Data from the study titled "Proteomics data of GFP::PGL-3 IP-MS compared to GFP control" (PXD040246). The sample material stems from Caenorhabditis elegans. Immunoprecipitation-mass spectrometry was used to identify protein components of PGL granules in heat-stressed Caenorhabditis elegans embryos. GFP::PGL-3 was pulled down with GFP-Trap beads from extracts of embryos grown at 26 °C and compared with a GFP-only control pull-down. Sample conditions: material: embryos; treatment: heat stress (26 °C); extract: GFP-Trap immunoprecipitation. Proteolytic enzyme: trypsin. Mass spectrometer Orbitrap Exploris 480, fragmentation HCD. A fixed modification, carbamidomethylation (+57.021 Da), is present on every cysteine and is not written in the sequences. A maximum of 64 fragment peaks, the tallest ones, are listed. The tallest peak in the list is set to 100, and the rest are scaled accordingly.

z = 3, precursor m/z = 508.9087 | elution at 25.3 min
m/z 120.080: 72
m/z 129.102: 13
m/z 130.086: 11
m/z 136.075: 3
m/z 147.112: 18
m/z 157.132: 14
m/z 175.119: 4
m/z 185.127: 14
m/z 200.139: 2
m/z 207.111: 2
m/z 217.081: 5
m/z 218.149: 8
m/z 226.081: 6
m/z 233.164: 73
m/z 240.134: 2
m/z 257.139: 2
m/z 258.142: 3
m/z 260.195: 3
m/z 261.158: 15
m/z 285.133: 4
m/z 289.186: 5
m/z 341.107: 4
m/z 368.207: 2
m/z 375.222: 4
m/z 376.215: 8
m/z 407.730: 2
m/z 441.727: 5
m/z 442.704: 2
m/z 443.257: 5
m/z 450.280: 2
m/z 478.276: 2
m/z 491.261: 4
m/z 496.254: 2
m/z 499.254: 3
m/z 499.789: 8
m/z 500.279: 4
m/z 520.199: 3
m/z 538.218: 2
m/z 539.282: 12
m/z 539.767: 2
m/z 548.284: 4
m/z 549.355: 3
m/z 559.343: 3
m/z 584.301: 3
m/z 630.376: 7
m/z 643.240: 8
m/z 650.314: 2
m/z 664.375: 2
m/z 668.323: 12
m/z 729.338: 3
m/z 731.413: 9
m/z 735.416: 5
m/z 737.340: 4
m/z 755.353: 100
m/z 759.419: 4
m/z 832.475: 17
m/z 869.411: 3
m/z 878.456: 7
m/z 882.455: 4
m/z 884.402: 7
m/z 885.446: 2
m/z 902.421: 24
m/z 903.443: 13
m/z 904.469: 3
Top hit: ENDANVM[+15.9949]ADVFKR, probability 99%
Formula: C63H101N19O23S
Theoretical neutral mass: 1523.7038 Da
Precursor error: +0.3 ppm
Explained intensity: 22%
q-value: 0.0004
Source protein: Centromere/kinetochore protein zw10 homolog (czw-1, Q19642)
Location: 683-695
Identified fragments: 120.08 -> imm. F; 175.12 -> y1; 226.08 -> b2-H2O; 341.11 -> b3-H2O; 368.21 -> y6++; 441.73 -> y7++; 450.28 -> y3; 491.26 -> y8++; 539.28 -> y9-H2O++; 539.77 -> y9-NH3++; 548.28 -> y9++; 549.36 -> y4; 664.38 -> y5; 735.42 -> y6; 882.46 -> y7